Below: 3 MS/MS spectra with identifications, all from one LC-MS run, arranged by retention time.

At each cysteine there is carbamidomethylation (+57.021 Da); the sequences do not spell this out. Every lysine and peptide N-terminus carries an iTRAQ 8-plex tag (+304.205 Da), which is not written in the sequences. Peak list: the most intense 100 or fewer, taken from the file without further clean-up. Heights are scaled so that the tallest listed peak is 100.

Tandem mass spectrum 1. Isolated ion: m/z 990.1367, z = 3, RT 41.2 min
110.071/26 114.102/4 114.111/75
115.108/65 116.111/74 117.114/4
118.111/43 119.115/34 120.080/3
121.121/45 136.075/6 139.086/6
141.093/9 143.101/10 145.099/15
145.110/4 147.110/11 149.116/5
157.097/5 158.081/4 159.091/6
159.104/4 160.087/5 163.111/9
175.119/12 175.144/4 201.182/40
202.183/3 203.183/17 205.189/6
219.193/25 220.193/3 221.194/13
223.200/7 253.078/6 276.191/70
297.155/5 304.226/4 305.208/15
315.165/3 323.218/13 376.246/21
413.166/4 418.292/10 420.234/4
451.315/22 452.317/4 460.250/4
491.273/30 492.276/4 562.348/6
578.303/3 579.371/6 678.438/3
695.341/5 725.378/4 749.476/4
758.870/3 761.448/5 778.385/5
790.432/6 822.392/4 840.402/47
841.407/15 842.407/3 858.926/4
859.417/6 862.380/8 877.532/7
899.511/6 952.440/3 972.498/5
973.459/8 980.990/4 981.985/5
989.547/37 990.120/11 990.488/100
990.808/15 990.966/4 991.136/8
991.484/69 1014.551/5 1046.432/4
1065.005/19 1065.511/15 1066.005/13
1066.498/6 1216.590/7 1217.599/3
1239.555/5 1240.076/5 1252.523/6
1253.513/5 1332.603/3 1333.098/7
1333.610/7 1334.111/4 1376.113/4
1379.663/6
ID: ADSFDPEADLSHYSDDGAAVQK with a sodium ion in place of a proton (+21.982 Da) (unlocalised)
Confidence: 90%
Ions assigned:
* 114.111 = reporter ion
* 116.111 = reporter ion
* 115.108 = reporter ion
* 840.402 = b5+
* 121.121 = reporter ion
* 118.111 = reporter ion
* 119.115 = reporter ion
* 491.273 = b2+
* 110.071 = imm(H)
* 451.315 = y1+
* 376.246 = b1+
* 1065.005 = y17++
* 305.208 = intact tag
* 841.407 = b5+ isotope
* 1065.511 = y17++ isotope
* 1066.005 = y17++ 2nd isotope
* 1216.590 = y9+
* 877.532 = y6+
* 136.075 = imm(Y)
* 562.348 = y2-NH3+
* 1066.498 = y17++ 3rd isotope
* 1379.663 = y10+
* 579.371 = y2+
* 1014.551 = y7+
* 1239.555 = y20++
* 452.317 = y1+ isotope
* 413.166 = DPEA internal
* 822.392 = b5-H2O+
* 492.276 = b2+ isotope
* 858.926 = y13++
* 1046.432 = b16++
* 725.378 = b4+
* 114.102 = reporter ion
* 117.114 = reporter ion
* 749.476 = y4+
* 578.303 = b3+
* 758.870 = y11++
* 842.407 = b5+ 2nd isotope
* 678.438 = y3+
* 1217.599 = y9+ isotope

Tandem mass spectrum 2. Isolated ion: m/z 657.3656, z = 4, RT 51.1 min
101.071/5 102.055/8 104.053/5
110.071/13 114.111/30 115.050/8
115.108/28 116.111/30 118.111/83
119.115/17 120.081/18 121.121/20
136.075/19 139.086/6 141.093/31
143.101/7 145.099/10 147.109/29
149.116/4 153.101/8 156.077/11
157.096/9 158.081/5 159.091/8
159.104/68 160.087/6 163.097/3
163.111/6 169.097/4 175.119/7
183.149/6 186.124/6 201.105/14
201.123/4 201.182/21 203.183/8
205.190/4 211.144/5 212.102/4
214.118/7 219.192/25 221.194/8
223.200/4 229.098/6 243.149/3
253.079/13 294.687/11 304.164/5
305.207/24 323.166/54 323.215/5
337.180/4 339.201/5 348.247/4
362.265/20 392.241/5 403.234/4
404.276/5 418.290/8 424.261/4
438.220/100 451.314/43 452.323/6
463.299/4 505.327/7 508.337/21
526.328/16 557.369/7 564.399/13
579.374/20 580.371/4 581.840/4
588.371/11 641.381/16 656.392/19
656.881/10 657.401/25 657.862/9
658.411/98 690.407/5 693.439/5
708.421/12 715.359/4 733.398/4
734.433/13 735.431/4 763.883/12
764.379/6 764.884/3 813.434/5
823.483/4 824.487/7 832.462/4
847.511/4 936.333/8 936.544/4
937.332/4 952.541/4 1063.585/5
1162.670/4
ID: SITQLSEVSTNPLQMELK
Confidence: 90%
Ions assigned:
* 118.111 = reporter ion
* 451.314 = y1+
* 116.111 = reporter ion
* 114.111 = reporter ion
* 115.108 = reporter ion
* 121.121 = reporter ion
* 119.115 = reporter ion
* 564.399 = y2+
* 734.433 = b4+
* 102.055 = imm(E)
* 824.487 = y4+
* 505.327 = b2+
* 693.439 = y3+
* 392.241 = b1+
* 1063.585 = b7+
* 101.071 = imm(Q)
* 104.053 = imm(M)
* 735.431 = b4+ isotope
* 581.840 = y7++
* 952.541 = y5+
* 847.511 = b5+

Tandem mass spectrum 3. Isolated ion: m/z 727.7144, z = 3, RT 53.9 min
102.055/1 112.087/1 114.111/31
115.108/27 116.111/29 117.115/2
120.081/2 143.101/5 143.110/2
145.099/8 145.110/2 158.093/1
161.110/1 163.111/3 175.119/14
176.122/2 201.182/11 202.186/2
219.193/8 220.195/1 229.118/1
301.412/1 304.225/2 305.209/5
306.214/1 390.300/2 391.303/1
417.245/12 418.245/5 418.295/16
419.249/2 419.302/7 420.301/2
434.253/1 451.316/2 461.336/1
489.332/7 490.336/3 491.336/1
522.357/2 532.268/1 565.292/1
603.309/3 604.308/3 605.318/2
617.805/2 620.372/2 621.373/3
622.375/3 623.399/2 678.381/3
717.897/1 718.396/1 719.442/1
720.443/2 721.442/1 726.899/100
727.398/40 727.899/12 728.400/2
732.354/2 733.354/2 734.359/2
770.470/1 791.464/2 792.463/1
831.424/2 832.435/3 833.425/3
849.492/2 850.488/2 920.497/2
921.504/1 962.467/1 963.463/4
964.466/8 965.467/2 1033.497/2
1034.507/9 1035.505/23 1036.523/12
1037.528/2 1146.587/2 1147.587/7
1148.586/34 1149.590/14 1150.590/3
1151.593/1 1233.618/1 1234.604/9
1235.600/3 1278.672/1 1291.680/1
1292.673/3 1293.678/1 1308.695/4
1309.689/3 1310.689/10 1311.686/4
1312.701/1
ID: EMLIECAEEFTAK isolated at M+2
Confidence: 90%
Ions assigned:
* 114.111 = reporter ion
* 116.111 = reporter ion
* 115.108 = reporter ion
* 678.381 = b3+
* 117.115 = reporter ion
* 920.497 = b5+
* 451.316 = y1+
* 522.357 = y2+
* 623.399 = y3+
* 791.464 = b4+
* 565.292 = b2+
* 102.055 = imm(E)
* 792.463 = b4+ isotope
* 921.504 = b5+ isotope
* 434.253 = b1+
* 770.470 = y4+

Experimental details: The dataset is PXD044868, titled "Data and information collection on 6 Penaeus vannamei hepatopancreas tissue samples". Source organism: Penaeus vannamei. Sample conditions: material: hepatopancreas; treatment: white spot syndrome virus infection; time: 12 h post infection. The protease here was trypsin. The mass spectrometer used for acquisition was Q Exactive HF.